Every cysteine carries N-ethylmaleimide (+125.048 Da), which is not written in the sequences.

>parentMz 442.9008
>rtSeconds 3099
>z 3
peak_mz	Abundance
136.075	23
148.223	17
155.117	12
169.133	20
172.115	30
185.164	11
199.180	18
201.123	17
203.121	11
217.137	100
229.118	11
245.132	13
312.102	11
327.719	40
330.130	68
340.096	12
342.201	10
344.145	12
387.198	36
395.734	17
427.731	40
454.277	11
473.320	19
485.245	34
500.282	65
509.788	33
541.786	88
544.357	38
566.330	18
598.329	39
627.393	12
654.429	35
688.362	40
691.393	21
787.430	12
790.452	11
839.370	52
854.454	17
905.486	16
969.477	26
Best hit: MLLDYM[Oxidation]AGLRK
Posterior probability: 99%
Modified residues: oxidation on M6; Molecular formula: C58H99N15O16S2; Precursor mass error: -2.3 ppm; Bonds covered: 7 of 10; Precursor neutral mass: 1325.681 Da; Order taken from the database: G8-K11
Explained peaks: 136.075: Y immonium; 201.123: internal-LD-CO; 217.137: a2; 229.118: internal-LD; 245.132: b2; 342.201: internal-LLD; 395.734: y7-CH4SO++; 427.731: y7++; 473.320: y4; 485.245: y8++; 509.788: y9-CH4SO++; 541.786: y9++; 544.357: y5; 566.330: y10-CH4SO++; 598.329: y10++; 627.393: y6-CH4SO; 691.393: y6; 790.452: y7-CH4SO; 854.454: y7; 905.486: y8-CH4SO; 969.477: y8

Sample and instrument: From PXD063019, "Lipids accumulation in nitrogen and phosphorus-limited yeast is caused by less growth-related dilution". The study's record names Yarrowia lipolytica and Rhodotorula toruloides. Conditions of this sample: strain: IFO0880; material: cells; method: label-free data-dependent acquisition, Orbitrap Fusion Lumos. Peptides were produced with trypsin as the protease. Tandem mass spectra were obtained by HCD.